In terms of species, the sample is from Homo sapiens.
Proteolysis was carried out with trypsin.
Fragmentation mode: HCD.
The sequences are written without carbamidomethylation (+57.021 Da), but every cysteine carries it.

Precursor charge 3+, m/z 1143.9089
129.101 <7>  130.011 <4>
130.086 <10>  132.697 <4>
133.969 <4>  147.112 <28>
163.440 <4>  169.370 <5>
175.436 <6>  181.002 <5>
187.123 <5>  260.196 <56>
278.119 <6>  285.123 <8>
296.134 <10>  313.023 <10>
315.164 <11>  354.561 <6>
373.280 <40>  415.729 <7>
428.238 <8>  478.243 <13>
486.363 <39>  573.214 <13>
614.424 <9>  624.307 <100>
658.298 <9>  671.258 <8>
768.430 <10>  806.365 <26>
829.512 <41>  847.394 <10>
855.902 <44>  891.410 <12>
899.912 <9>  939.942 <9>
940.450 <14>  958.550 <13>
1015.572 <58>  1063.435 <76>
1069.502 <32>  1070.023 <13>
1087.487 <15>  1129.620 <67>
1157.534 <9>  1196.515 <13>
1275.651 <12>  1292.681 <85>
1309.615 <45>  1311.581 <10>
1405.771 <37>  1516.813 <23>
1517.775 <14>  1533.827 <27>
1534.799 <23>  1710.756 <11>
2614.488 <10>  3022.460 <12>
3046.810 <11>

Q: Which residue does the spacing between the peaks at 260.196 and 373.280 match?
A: The step is 113.084; leucine or isoleucine (L/I) has residue mass 113.084 and matches it.

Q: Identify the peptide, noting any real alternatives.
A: SAHSLQPSSGDEISTNVSVQLYNGESQQLIIK (prob. 99%)

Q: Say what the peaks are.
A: y1-H2O (129.101); y1-NH3 (130.086); y1 (147.112); y2 (260.196); b3 (296.134); int. TNV (315.164); y3 (373.280); b5-H2O (478.243); y4 (486.363); int. PSSGDE (573.214); y5 (614.424); b6 (624.307); b16^2+ (806.365); y7 (829.512); b17-NH3^2+ (847.394); b17^2+ (855.902); b19-H2O^2+ (939.942); b19-NH3^2+ (940.450); y8 (958.550); y9 (1015.572); b21^2+ (1069.502); y10 (1129.620); b12 (1196.515); y11-NH3 (1275.651); y11 (1292.681); b13 (1309.615); y12 (1405.771); y13-NH3 (1516.813); y13 (1533.827)

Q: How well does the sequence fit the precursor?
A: -0.3 ppm, based on a calculated m/z of 1143.9093.

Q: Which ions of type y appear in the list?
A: y1, y2, y3, y4, y5, y7, y8, y9, y10, y11, y12 and y13.